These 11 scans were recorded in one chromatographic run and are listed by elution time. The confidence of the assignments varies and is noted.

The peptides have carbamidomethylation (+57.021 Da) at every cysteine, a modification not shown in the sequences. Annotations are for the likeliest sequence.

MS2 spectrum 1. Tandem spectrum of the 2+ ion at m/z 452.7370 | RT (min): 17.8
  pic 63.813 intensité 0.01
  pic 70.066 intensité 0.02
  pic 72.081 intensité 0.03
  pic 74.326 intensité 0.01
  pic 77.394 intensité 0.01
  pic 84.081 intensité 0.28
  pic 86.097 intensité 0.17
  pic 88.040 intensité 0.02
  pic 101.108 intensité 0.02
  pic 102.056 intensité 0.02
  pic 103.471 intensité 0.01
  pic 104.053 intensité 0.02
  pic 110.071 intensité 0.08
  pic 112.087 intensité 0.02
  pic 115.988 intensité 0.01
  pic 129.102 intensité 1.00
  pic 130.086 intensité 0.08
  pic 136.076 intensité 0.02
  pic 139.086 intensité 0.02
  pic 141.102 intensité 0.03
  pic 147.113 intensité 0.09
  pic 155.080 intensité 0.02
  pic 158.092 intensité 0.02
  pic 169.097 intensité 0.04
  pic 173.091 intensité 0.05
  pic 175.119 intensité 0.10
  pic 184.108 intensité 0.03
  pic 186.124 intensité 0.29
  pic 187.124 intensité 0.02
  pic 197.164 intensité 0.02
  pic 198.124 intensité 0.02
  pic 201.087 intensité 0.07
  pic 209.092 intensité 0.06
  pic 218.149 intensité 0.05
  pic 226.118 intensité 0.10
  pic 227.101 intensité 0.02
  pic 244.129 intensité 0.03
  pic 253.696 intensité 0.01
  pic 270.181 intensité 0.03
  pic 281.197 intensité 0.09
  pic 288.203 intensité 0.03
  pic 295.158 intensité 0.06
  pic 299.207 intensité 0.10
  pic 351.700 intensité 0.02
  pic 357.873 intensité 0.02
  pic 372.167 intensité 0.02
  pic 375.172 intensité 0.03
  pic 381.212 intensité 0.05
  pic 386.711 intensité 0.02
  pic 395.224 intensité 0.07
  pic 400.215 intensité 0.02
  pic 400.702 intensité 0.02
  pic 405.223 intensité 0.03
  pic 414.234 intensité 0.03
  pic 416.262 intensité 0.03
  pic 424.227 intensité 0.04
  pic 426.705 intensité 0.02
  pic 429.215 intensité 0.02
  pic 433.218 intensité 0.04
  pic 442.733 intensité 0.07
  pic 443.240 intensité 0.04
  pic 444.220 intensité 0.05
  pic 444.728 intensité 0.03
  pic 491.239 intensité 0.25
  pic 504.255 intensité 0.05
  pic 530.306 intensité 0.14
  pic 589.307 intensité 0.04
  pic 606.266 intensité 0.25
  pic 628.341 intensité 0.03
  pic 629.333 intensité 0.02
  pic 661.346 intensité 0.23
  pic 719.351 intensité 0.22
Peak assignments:
y1: 175.119
y2: 288.203
y3: 416.262
y4: 530.306
y5: 661.346
y6^2: 395.224
b2: 244.129
b3: 375.172
y1-NH3: 158.092
y6-NH3^2: 386.711
b2-H2O: 226.118
b2-NH3: 227.101
a1: 88.040
prec-NH3^2: 444.220
imm. K-NH3: 84.081
imm. L/I: 86.097
imm. K: 101.108
imm. M: 104.053
imm. R-NH3: 112.087
Leading candidate: DKMNQLR
Estimated confidence: firm, 99%
Chemical formula: C36H65N13O12S | Calculated monoisotopic mass: 903.4596 Da | Precursor mass error: -0.2 ppm | Matched intensity: 27% | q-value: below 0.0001 | From protein: Lysine--tRNA ligase (lysS, A0ABN3ZEX4) | Location: 20-26 | Protein's organism: Bacillus atrophaeus | Stretches of unproven order: none

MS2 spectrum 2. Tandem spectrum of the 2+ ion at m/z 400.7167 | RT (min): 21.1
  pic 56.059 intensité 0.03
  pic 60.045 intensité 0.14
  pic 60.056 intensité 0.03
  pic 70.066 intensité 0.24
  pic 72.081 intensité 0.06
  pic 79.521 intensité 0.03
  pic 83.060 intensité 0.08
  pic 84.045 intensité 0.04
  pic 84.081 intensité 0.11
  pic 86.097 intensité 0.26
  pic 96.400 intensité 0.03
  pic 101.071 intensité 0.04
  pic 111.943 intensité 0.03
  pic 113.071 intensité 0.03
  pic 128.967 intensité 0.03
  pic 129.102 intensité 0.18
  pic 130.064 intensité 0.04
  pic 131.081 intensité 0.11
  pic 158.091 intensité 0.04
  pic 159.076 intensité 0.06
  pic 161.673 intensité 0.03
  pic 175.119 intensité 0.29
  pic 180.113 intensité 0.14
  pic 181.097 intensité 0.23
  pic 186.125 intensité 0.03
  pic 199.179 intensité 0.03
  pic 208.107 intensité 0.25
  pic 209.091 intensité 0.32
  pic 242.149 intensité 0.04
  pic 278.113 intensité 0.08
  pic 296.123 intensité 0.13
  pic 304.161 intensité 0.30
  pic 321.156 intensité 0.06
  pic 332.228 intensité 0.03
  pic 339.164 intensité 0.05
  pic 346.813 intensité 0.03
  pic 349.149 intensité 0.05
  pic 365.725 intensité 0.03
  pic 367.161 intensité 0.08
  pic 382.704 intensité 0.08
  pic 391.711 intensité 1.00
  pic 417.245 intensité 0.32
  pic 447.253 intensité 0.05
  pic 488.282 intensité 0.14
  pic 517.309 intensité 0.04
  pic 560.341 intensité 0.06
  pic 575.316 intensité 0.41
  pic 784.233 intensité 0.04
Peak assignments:
y1: 175.119
y2: 304.161
y3: 417.245
y4: 488.282
y5: 575.316
y1-NH3: 158.091
b2-H2O: 208.107
b2-NH3: 209.091
b3-NH3: 296.123
b4-NH3: 367.161
a1: 101.071
prec-H2O^2: 391.711
int SA-CO: 131.081
int SA: 159.076
imm. S: 60.045
imm. P: 70.066
imm. E-H2O: 84.045
imm. L/I: 86.097
Leading candidate: QPSALER
Estimated confidence: firm, 99%
Chemical formula: C33H57N11O12 | Calculated monoisotopic mass: 799.4188 Da | Precursor mass error: +0.0 ppm | Matched intensity: 70% | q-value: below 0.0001 | From protein: Spore coat protein (Inner coat) (BATR1942_17800, A0ABM5M2W8) | Location: 40-46 | Protein's organism: Bacillus atrophaeus | Stretches of unproven order: Q1-P2

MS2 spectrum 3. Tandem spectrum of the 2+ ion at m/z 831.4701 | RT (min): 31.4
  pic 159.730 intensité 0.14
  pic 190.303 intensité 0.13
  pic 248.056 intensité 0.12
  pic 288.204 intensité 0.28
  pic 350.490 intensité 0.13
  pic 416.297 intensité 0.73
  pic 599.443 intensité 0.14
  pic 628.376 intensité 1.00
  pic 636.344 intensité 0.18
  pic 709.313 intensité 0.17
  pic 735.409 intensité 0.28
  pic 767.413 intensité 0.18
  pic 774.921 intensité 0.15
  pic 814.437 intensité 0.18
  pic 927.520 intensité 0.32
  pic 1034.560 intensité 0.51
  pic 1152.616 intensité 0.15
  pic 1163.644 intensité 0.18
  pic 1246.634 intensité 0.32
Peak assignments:
y3: 416.297
y5: 628.376
y7: 814.437
y8: 927.520
y10: 1163.644
y13^2: 774.921
b5: 636.344
b6: 735.409
b9: 1034.560
b11: 1246.634
Leading candidate: LKEQHVIADPDIRK
Estimated confidence: firm, 99%
Chemical formula: C73H124N22O22 | Calculated monoisotopic mass: 1660.9261 Da | Precursor mass error: -0.2 ppm | Matched intensity: 73% | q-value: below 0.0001 | From protein: Glycine--tRNA ligase beta subunit (glyS, A0ABM5LYU8) | Location: 207-220 | Protein's organism: Bacillus atrophaeus | Stretches of unproven order: K2-Q4, A8-D9, P10-D11, I12-K14

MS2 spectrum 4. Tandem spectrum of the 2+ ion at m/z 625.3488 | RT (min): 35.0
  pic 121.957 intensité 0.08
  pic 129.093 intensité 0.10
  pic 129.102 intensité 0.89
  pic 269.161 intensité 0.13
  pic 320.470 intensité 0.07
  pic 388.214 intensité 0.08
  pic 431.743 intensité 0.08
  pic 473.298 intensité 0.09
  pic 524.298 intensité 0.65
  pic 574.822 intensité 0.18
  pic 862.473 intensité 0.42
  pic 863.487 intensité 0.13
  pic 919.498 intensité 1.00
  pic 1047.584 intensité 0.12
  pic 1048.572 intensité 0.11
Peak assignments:
y7: 862.473
y7^2: 431.743
y8: 919.498
y9: 1047.584
y9^2: 524.298
y10^2: 574.822
b4: 388.214
Leading candidate: TTKGPQIYVSR
Estimated confidence: good, 90%
Chemical formula: C55H92N16O17 | Calculated monoisotopic mass: 1248.6826 Da | Precursor mass error: +0.3 ppm | Matched intensity: 61% | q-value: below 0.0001 | From protein: Transcription termination/antitermination protein NusA (nusA, A0ABM5LWM3) | Location: 188-198 | Protein's organism: Bacillus atrophaeus | Stretches of unproven order: P5-R11

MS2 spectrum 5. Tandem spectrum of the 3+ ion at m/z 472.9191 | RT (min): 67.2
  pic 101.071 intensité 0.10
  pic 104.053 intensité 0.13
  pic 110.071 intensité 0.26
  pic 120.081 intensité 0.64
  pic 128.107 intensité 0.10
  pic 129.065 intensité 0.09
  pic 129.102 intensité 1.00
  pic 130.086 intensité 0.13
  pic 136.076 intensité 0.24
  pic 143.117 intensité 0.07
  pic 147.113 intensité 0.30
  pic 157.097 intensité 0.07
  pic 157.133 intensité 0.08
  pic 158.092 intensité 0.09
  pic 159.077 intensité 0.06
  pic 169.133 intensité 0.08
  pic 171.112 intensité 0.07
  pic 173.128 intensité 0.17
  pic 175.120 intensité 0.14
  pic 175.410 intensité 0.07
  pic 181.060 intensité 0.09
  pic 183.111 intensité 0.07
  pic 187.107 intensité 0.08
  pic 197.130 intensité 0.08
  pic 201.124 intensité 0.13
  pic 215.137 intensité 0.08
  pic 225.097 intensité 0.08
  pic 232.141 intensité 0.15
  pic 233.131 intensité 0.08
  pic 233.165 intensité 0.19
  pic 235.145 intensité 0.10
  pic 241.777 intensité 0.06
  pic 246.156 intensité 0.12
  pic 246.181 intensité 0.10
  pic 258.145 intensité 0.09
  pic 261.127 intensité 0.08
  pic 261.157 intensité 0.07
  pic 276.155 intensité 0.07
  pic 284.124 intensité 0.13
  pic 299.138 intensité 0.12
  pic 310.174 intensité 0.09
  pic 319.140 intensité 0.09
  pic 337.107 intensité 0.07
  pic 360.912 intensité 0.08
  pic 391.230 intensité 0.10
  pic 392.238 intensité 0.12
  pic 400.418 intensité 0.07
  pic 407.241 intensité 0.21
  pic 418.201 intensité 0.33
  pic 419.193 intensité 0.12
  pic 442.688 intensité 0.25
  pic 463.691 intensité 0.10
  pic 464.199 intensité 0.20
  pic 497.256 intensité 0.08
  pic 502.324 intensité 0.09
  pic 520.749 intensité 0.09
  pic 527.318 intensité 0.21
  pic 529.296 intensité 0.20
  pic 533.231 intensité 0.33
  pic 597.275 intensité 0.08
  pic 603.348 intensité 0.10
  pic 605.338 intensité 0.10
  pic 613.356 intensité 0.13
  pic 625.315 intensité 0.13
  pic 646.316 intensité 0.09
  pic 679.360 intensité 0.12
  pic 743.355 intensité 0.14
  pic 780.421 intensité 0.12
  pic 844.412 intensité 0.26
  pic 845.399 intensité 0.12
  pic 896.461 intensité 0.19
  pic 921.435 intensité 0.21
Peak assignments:
y1: 175.120
y4: 497.256
y5: 625.315
y8: 896.461
b2: 261.157
b6: 679.360
y1-NH3: 158.092
a2: 233.165
imm. Q: 101.071
imm. M: 104.053
imm. H: 110.071
imm. F: 120.081
Leading candidate: FIM(+15.99)ISALQAHNR
Estimated confidence: firm, 98%
Chemical formula: C62H101N19O17S | Calculated monoisotopic mass: 1415.7344 Da | Precursor mass error: +0.8 ppm | Matched intensity: 20% | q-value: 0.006 | From protein: Epimerase (BATR1942_02740, A0ABM5LUL8) | Location: 108-119 | Protein's organism: Bacillus atrophaeus | Stretches of unproven order: F1-I2, M3-I4, S5-A6, A9-N11
Looks chimeric with: GVLSHGFALDGEGR (3+), giving b2 157.097, y2 232.141, y4 418.201, y5 533.231, y6 646.316, y9 921.435

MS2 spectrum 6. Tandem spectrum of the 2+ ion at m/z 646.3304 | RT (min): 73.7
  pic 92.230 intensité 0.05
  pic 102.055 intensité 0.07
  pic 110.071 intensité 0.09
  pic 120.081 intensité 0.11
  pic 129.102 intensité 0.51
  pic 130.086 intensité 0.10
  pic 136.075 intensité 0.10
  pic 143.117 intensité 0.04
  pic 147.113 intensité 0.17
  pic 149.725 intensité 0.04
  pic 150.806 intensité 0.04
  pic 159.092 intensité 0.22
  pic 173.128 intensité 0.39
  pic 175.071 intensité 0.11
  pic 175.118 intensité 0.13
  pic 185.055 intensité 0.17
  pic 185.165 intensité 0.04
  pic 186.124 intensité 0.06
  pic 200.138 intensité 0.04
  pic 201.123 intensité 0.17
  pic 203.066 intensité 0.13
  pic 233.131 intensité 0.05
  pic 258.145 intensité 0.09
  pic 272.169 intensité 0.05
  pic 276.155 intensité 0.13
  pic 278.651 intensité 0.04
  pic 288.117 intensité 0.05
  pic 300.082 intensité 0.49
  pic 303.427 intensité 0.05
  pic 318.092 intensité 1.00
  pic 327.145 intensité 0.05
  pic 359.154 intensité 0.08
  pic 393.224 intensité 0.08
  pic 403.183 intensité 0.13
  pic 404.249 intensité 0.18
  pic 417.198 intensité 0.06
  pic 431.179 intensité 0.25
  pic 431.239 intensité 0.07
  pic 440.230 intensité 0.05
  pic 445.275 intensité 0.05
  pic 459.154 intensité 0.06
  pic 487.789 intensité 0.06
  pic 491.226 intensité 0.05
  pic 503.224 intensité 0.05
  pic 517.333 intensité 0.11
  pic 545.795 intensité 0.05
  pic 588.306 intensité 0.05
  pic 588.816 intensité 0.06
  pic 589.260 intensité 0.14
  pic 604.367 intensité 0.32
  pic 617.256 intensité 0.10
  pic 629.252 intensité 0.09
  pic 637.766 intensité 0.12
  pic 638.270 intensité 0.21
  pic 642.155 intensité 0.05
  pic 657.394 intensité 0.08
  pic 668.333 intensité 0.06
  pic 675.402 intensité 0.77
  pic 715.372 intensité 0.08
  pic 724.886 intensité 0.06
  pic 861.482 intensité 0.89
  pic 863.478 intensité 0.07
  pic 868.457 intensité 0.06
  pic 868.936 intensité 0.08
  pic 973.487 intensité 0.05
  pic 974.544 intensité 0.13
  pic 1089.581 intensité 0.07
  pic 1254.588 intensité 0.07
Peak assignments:
y1: 147.113
y2: 276.155
y3: 404.249
y4: 517.333
y5: 604.367
y6: 675.402
y7: 861.482
y8^2: 487.789
y10^2: 588.816
b2: 203.066
b3: 318.092
b4: 431.179
b5: 617.256
y1-H2O: 129.102
y1-NH3: 130.086
y2-H2O: 258.145
y6-H2O: 657.394
b2-H2O: 185.055
b3-H2O: 300.082
a2: 175.071
a4: 403.183
a5: 589.260
int SI-CO: 173.128
int SI: 201.123
imm. E: 102.055
imm. W: 159.092
Leading candidate: DSDLWASIKEK
Estimated confidence: firm, 99%
Chemical formula: C57H90N14O20 | Calculated monoisotopic mass: 1290.6456 Da | Precursor mass error: +0.5 ppm | Matched intensity: 70% | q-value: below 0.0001 | From protein: Cystine ABC transporter (Substrate-binding lipoprotein) (BATR1942_20480, A0ABM5M4V6) | Location: 34-44 | Protein's organism: Bacillus atrophaeus | Stretches of unproven order: none

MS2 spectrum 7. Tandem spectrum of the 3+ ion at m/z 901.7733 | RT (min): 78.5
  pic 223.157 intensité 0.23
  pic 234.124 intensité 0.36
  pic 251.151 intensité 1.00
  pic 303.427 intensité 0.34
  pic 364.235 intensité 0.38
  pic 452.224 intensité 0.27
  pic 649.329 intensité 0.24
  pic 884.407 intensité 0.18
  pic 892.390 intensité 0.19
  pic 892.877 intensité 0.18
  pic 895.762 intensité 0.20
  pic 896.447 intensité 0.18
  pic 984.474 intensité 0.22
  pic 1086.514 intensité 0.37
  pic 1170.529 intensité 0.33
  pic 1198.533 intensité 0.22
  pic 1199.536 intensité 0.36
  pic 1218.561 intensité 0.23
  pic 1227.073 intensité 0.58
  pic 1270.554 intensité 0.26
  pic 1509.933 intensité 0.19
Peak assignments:
y3: 452.224
y9: 1086.514
y21^2: 1170.529
y22^2: 1227.073
b2: 251.151
b3: 364.235
y22-NH3^2: 1218.561
a2: 223.157
prec-H2O^3: 895.762
Leading candidate: LHLEEDAGKLTHTGDGYSLVDYNR
Estimated confidence: tentative, 60%

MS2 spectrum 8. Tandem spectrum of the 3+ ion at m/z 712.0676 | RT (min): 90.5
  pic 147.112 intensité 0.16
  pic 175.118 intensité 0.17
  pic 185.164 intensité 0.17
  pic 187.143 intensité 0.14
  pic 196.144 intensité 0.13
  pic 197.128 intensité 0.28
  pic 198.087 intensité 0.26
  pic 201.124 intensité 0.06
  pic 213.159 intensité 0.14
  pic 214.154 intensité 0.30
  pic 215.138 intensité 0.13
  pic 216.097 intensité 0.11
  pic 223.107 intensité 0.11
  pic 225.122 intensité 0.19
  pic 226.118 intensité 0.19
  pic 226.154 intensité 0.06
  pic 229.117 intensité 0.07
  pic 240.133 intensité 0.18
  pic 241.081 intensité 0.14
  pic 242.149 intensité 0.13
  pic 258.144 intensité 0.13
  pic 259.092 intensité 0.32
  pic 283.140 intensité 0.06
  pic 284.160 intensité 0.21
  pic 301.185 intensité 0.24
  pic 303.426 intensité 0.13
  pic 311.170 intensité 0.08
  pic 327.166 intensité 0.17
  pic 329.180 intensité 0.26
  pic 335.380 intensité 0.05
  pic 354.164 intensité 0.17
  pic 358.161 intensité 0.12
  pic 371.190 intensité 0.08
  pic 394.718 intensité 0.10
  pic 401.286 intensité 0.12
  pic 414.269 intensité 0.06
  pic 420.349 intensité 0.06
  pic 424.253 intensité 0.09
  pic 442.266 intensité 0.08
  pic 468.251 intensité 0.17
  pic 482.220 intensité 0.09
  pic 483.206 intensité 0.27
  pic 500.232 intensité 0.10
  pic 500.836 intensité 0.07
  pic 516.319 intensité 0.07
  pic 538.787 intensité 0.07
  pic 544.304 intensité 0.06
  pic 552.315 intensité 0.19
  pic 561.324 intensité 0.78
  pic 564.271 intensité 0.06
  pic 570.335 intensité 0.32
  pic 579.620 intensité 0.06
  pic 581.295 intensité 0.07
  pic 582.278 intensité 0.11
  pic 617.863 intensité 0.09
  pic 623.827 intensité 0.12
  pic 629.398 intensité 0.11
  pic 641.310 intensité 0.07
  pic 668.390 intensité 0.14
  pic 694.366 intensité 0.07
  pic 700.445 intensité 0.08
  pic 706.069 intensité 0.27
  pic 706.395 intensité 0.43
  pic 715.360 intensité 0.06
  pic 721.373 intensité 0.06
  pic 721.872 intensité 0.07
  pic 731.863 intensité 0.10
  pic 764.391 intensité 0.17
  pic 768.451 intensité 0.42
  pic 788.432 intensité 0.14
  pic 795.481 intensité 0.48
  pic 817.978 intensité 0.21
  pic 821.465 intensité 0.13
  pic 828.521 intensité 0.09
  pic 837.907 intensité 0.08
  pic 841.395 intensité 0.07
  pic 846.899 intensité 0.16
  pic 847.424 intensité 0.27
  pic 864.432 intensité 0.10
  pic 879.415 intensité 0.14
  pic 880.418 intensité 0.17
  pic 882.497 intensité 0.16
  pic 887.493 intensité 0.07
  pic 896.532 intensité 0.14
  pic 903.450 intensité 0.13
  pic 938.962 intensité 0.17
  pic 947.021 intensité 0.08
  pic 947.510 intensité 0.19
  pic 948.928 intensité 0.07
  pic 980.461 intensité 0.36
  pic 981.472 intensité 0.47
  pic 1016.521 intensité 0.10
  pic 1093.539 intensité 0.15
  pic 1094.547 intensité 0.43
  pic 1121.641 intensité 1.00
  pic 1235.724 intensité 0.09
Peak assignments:
y1: 175.118
y5: 570.335
y7: 795.481
y8: 896.532
y10: 1121.641
y10^2: 561.324
y11^2: 617.863
y12^2: 668.390
y14^2: 768.451
y15^2: 817.978
y16^2: 882.497
y17^2: 947.021
b2: 242.149
b3: 371.190
b4: 500.232
y10-H2O^2: 552.315
b2-NH3: 225.122
b3-NH3: 354.164
b4-H2O: 482.220
b4-NH3: 483.206
b5-H2O: 581.295
b5-NH3: 582.278
b6-H2O: 694.366
a2: 214.154
prec-H2O^3: 706.069
prec-NH3^3: 706.395
int VL-CO: 185.164
int TL-CO: 187.143
int TL-H2O: 197.128
int LS: 201.124
int VL: 213.159
int TL: 215.138
int PQ: 226.118
int PK: 226.154
int EV: 229.117
int EE-H2O: 241.081
int EE: 259.092
int PQT: 327.166
int EEV: 358.161
int TPKP: 424.253
Leading candidate: QLEEVLSTLPQTPKPGLQR
Estimated confidence: firm, 99%
Chemical formula: C94H160N26O30 | Calculated monoisotopic mass: 2133.1794 Da | Precursor mass error: +0.8 ppm | Matched intensity: 53% | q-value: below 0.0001 | From protein: DNA gyrase subunit B (gyrB, A0ABN3ZGD7) | Location: 554-572 | Protein's organism: Bacillus atrophaeus | Stretches of unproven order: Q1-L2, L6-S7, P10-Q11, P13-K14, P15-Q18

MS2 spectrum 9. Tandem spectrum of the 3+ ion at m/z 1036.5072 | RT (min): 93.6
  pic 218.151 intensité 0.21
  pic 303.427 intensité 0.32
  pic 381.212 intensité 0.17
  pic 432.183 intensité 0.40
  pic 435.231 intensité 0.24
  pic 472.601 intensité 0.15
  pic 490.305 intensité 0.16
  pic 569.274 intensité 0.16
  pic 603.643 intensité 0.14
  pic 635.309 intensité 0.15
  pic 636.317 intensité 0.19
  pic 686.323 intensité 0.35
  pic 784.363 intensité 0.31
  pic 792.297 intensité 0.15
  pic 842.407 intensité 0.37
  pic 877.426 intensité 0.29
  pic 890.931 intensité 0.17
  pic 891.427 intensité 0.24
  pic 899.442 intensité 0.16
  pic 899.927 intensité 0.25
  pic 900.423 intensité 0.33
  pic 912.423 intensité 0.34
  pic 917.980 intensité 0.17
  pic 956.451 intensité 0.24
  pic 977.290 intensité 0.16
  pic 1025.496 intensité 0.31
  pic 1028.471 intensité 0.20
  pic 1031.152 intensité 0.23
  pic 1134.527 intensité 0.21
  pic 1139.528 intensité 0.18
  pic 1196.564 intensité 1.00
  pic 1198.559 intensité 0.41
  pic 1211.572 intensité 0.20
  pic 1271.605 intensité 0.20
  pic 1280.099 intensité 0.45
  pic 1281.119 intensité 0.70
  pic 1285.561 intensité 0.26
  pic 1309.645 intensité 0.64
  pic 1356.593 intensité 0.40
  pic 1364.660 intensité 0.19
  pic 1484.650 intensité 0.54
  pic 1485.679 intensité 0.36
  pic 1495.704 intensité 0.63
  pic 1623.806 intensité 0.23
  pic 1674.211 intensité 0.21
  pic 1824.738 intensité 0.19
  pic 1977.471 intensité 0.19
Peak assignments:
y2: 218.151
y3: 381.212
y5: 569.274
y7: 784.363
y8: 912.423
y9: 1025.496
y11: 1196.564
y12: 1309.645
y13: 1495.704
y14: 1623.806
y22^2: 1211.572
y23^2: 1280.099
b6: 686.323
b8: 842.407
b9: 899.442
b10: 1028.471
b12: 1285.561
b13: 1356.593
b14: 1484.650
b16^2: 899.927
b17^2: 956.451
y23-NH3^2: 1271.605
y25-NH3^2: 1364.660
b4-H2O: 432.183
b11-NH3: 1139.528
b16-H2O^2: 890.931
b16-NH3^2: 891.427
b16^2 M+1: 900.423
Leading candidate: AYQSVHGVGEQEAQKWLGNLQTNGMYAK
Estimated confidence: firm, 99%
Chemical formula: C136H207N39O43S | Calculated monoisotopic mass: 3106.4931 Da | Precursor mass error: +2.2 ppm | Matched intensity: 66% | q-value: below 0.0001 | From protein: Bifunctional cytochrome P450/NADPH--P450 reductase (BATR1942_01195, A0ABN3Z921) | Location: 1028-1055 | Protein's organism: Bacillus atrophaeus | Stretches of unproven order: A1-V5, G7-V8, Q11-E12, G18-N19, T22-N23, G24-M25, A27-K28

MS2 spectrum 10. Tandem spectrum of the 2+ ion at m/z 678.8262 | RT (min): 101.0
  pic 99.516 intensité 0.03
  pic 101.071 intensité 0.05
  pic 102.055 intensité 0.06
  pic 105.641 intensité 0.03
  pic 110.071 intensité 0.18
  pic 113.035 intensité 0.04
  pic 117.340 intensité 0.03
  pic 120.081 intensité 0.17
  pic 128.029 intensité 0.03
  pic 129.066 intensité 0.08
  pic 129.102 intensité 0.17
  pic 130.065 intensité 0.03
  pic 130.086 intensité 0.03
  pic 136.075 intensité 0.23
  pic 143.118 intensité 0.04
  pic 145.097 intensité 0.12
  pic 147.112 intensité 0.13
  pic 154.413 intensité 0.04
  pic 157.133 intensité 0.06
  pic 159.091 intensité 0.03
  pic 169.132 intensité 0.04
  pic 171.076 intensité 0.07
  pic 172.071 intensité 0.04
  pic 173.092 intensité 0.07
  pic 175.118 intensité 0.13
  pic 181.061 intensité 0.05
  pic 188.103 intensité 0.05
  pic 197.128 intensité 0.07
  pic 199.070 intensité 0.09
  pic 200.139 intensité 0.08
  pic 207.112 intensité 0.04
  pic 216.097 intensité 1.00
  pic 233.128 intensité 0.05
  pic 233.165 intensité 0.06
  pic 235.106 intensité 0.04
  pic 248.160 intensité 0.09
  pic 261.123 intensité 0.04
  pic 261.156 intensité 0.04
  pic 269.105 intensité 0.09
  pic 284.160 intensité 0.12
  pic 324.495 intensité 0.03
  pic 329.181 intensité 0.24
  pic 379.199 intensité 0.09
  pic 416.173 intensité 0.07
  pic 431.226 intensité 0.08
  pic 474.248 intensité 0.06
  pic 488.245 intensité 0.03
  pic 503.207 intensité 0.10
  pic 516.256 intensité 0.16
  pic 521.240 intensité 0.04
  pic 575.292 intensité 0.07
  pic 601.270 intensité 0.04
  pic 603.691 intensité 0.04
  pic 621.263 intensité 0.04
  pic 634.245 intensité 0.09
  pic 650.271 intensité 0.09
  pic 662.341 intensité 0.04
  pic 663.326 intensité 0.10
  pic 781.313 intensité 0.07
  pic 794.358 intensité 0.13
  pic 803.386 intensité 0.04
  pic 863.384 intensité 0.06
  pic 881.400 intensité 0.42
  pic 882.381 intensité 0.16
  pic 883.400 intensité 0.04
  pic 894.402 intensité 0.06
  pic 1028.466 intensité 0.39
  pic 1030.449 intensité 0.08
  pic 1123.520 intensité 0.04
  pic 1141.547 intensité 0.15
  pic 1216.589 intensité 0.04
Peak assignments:
y1: 147.112
y2: 248.160
y3: 379.199
y4: 516.256
y5: 663.326
y6: 794.358
y7: 881.400
y8: 1028.466
y9: 1141.547
b2: 216.097
b3: 329.181
y1-H2O: 129.102
y1-NH3: 130.086
y7-H2O: 863.384
b2-NH3: 199.070
a2: 188.103
int FS-CO: 207.112
int FS: 235.106
int HM: 269.105
int MFH: 416.173
int SMFH: 503.207
imm. H: 110.071
imm. F: 120.081
Leading candidate: TNLFSMFHMTK
Estimated confidence: firm, 99%
Chemical formula: C61H93N15O16S2 | Calculated monoisotopic mass: 1355.6366 Da | Precursor mass error: +0.9 ppm | Matched intensity: 58% | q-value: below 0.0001 | From protein: NAD(P)-dependent dehydrogenase (BATR1942_02325, A0ABM5LUN3) | Location: 154-164 | Protein's organism: Bacillus atrophaeus | Stretches of unproven order: T1-N2

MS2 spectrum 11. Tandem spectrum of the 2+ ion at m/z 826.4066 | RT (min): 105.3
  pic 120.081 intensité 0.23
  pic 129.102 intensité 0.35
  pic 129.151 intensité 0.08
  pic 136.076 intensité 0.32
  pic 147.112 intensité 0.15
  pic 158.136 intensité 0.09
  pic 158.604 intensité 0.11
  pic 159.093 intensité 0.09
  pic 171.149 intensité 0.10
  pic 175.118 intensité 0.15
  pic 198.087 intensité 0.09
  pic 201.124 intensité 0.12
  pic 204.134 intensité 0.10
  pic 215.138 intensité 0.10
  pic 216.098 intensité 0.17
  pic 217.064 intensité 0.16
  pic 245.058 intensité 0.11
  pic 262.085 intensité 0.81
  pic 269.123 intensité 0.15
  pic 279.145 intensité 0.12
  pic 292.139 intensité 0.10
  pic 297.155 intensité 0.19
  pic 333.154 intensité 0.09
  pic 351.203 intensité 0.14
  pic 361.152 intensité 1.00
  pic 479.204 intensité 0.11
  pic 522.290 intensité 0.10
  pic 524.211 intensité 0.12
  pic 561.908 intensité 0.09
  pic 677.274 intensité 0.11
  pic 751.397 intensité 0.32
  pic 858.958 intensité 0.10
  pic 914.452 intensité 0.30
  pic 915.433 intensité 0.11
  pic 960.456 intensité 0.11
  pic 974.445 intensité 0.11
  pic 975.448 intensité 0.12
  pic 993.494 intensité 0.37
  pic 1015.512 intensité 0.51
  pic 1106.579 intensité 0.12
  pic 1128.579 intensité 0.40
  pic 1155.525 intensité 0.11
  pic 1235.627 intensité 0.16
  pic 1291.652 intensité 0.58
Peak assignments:
y1: 147.112
y4: 522.290
y7: 751.397
y8: 914.452
y9: 1015.512
y10: 1128.579
y11: 1291.652
b2: 262.085
b3: 361.152
b4: 524.211
y1-H2O: 129.102
b2-CH4SO: 198.087
b2-NH3: 245.058
b3-CH4SO: 297.155
a3: 333.154
int IT: 215.138
imm. F: 120.081
imm. Y: 136.076
Leading candidate: M(+15.99)NVYITYGTADFLK
Estimated confidence: firm, 99%
Chemical formula: C76H114N16O23S | Calculated monoisotopic mass: 1650.7963 Da | Precursor mass error: +1.4 ppm | Matched intensity: 64% | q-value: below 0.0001 | From protein: ABM domain-containing protein (BATR1942_02675, A0ABM5LUL3) | Location: 1-14 | Protein's organism: Bacillus atrophaeus | Stretches of unproven order: M1-N2, G8-A10, D11-L13

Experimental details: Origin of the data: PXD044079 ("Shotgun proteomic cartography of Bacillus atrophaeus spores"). Sample species: Bacillus atrophaeus ATCC 9372. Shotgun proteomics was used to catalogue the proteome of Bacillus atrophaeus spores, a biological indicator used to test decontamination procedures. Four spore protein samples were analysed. Sample conditions: strain: ATCC 9372; material: spores; extract: SDS-PAGE single band, trypsin digest. Enzymatic digestion was performed using trypsin. The measurements were made on Q Exactive HF.